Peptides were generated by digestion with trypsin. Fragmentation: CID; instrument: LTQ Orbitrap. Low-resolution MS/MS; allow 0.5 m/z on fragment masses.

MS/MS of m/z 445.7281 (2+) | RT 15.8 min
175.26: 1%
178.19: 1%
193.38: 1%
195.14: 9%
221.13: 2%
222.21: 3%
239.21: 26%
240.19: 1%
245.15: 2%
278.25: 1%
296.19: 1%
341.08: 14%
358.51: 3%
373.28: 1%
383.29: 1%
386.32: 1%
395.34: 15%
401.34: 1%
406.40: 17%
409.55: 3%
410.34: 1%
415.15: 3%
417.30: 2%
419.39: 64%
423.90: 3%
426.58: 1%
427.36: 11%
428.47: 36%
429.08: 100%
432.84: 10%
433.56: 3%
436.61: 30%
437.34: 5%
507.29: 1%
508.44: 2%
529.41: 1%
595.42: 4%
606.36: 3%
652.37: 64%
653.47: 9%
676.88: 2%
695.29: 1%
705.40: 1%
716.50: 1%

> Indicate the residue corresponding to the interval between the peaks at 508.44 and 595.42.
Taking the difference yields 86.98, in agreement with serine (S), residue mass 87.03.

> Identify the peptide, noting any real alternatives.
THGSLGYR (confidence 95%)

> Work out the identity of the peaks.
221.13	b2-H2O
222.21	b2-NH3
239.21	b2
395.34	y3
436.61	precursor-H2O²⁺
508.44	y4
595.42	y5
652.37	y6
653.47	y6 13C

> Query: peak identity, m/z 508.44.
At m/z 508.44 the ion is y4, which denotes the last 4 residues (LGYR), charge 1+.